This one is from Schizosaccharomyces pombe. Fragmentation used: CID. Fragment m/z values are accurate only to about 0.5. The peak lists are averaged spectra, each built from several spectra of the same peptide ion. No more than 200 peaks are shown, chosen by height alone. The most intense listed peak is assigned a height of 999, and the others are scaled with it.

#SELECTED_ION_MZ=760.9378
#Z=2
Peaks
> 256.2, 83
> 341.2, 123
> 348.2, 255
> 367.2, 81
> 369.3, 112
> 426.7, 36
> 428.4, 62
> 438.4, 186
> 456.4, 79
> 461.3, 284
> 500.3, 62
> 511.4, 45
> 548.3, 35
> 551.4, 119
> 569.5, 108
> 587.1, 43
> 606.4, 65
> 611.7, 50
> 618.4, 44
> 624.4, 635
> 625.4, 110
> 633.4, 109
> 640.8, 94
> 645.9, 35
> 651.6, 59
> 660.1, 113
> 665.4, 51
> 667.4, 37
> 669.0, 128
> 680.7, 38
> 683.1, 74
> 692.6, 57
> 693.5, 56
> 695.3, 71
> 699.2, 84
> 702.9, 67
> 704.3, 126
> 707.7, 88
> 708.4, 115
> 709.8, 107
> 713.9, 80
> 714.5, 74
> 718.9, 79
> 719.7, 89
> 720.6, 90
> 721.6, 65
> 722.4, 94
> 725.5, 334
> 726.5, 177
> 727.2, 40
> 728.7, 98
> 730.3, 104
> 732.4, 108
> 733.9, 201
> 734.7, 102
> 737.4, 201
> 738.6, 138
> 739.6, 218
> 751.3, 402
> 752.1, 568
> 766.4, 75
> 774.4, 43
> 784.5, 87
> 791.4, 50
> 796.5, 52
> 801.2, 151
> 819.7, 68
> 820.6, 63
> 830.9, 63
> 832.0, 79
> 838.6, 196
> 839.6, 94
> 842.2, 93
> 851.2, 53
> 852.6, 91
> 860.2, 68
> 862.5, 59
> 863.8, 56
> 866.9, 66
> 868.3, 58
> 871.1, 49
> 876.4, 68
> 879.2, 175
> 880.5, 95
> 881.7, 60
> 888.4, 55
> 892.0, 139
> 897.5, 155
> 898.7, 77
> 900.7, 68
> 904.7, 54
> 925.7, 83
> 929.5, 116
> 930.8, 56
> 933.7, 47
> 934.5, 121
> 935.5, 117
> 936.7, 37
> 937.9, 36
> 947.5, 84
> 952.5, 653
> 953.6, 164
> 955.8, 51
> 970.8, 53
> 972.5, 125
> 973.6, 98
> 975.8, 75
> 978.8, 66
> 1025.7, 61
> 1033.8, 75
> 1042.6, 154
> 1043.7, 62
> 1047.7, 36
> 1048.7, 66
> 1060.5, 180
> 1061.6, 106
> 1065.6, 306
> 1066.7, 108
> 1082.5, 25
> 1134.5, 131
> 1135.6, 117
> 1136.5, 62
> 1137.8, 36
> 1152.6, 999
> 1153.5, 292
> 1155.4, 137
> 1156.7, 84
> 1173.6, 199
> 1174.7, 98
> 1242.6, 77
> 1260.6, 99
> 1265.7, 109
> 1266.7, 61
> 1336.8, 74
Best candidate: LAAISINTLYLSNK (almost certain, 99%)
Molecular formula: C69H117N17O21 | Monoisotopic mass: 1519.8610 Da | Bond coverage: 10 of 13 | Protein match: Endopolyphosphatase (ppn1, Q9C1W8) | Taxon: Schizosaccharomyces pombe
Fragment matches:
348.2  y(3) +SNK
461.3  y(4) +L
624.4  y(5) +Y
737.4  y(6) +L
838.6  y(7) +T
952.5  y(8) +N
1065.6  y(9) +I
1152.6  y(10) +S
1265.7  y(11) +I
633.4  y(11)(2+)
1336.8  y(12) +A
669.0  y(12)(2+)
256.2  b(3) +LAA
369.3  b(4) +I
456.4  b(5) +S
569.5  b(6) +I
784.5  b(8) +NT
897.5  b(9) +L
1060.5  b(10) +Y
1173.6  b(11) +L
606.4  y(5)-H2O
934.5  y(8)-H2O
551.4  b(6)-H2O
665.4  b(7)-H2O
766.4  b(8)-H2O
880.5  b(9)-NH3
1042.6  b(10)-H2O
1156.7  b(11)-NH3
341.2  a(4)
752.1  precursor-H2O(2+)
625.4  y(5) isotope
839.6  y(7) isotope
953.6  y(8) isotope
1061.6  b(10) isotope
1066.7  y(9) isotope
1153.5  y(10) isotope
1174.7  b(11) isotope
1266.7  y(11) isotope